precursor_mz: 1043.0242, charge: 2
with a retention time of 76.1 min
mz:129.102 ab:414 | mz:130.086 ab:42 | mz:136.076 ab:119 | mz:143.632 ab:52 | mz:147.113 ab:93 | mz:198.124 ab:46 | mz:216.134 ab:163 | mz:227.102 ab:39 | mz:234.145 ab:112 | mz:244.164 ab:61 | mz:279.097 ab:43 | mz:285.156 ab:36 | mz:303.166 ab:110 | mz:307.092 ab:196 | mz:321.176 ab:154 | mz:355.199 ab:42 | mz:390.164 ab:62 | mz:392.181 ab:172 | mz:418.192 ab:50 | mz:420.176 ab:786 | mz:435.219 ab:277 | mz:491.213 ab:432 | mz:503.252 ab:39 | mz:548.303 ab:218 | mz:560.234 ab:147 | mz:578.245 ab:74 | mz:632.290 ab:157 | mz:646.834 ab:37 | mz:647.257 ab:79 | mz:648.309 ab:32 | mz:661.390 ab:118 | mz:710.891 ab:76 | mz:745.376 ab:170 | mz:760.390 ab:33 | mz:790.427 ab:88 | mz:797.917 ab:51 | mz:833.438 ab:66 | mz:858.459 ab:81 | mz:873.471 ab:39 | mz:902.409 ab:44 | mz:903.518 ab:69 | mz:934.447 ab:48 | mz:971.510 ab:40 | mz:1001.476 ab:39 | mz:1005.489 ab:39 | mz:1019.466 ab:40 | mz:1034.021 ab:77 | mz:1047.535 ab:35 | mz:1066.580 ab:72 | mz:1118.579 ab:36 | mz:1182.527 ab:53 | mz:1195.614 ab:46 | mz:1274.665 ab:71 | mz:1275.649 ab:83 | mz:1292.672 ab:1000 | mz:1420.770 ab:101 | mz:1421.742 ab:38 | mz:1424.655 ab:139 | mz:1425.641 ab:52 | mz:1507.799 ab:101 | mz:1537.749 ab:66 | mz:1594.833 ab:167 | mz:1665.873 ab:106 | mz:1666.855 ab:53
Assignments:
y1 +K: 147.113
y2 +S: 234.145
y3 +S: 321.176
y4 +N: 435.219
y5 +I: 548.303
y6 +I: 661.390
y7 +E: 790.427
y8 +L: 903.518
y9 +Y: 1066.580
y10 +E: 1195.614
y11 +P: 1292.672
y11 2+: 646.834
y12 +K: 1420.770
y12 2+: 710.891
y13 +S: 1507.799
y14 +S: 1594.833
y14 2+: 797.917
y15 +A: 1665.873
y15 2+: 833.438
y17 2+ +YL: 971.510
b2 +(fo)-DY: 307.092
b3 +L: 420.176
b4 +A: 491.213
b5 +S: 578.245
b9: 1019.466
b10 +Y: 1182.527
b11 2+ +L: 648.309
b12 +E: 1424.655
b13 +I: 1537.749
y1-H2O: 129.102
y1-NH3: 130.086
y2-H2O: 216.134
y3-H2O: 303.166
y4-NH3: 418.192
y11-H2O: 1274.665
y11-NH3: 1275.649
b5-H2O: 560.234
a2: 279.097
a3: 392.181
precursor-H2O 2+: 1034.021
internal-PE: 227.102
internal-KPE: 355.199
internal-PEY: 390.164
internal-PEYL: 503.252
internal-PEYLE: 632.290
internal-PEYLEI: 745.376
Imm-Y: 136.076
Match: (fo)-DYLASSKPEYLEIINSSK
Reliability: 0.90
Modified residues: formylation on the N-terminus
Chemical formula: C93H145N21O33
Monoisotopic mass: 2084.0314 Da
Precursor error: +1.2 ppm
Share of listed intensity explained: 89%
Cleavages seen: 17 of 17
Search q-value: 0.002
Precursor neutral mass: 2084.034 Da
Order not fixed by the main ion series: none

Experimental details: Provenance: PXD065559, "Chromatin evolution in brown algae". Sample details: organism: Undaria pinnatifida; medium: Provasoli enriched seawater; extract: acid-extracted histones, in-gel trypsin digest; method: Orbitrap Astral, data-dependent acquisition. The peptides result from digestion with trypsin. For these spectra the fragmentation method was HCD.